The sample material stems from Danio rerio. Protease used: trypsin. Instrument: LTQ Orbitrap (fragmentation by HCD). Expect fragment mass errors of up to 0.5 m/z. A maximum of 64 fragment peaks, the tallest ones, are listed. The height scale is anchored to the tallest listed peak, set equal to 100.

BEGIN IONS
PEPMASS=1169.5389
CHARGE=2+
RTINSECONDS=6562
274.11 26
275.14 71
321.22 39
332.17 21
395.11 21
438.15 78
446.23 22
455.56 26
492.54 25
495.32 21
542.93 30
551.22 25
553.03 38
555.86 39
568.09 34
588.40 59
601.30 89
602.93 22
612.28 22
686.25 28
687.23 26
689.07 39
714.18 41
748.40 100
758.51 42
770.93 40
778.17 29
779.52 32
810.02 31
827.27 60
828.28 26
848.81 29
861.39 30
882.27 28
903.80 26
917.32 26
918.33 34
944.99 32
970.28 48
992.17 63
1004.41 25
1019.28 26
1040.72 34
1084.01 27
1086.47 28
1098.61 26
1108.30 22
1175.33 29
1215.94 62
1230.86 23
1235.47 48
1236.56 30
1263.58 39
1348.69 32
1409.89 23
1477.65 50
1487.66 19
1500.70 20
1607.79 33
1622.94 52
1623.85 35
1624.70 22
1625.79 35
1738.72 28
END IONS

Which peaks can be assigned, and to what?
y3 +SSK at 321.22 | y6 +PAV at 588.40 | y7 +C(+57.02) at 748.40 | y9 +AV at 918.33 | y10 +T at 1019.28 | y12 +DT at 1235.47 | y13 +L at 1348.69 | y14 +E at 1477.65 | b2 +NC(+57.02) at 275.14 | b3 +Y at 438.15 | b4 +Y at 601.30 | b5 +L at 714.18 | b6 +F at 861.39 | b8-NH3 at 1086.47 | a5 at 686.25 | y12 isotope at 1236.56

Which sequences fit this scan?
- NC(+57.02)YYLFELDTTAVC(+57.02)PAVSSK: confident

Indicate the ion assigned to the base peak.
m/z 748.40 represents y7, namely the last 7 residues (CPAVSSK), charge 1+.

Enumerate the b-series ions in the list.
b2, b3, b4, b5 and b6.

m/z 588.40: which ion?
m/z 588.40 corresponds to y6, i.e. the last 6 residues (PAVSSK), charge 1+.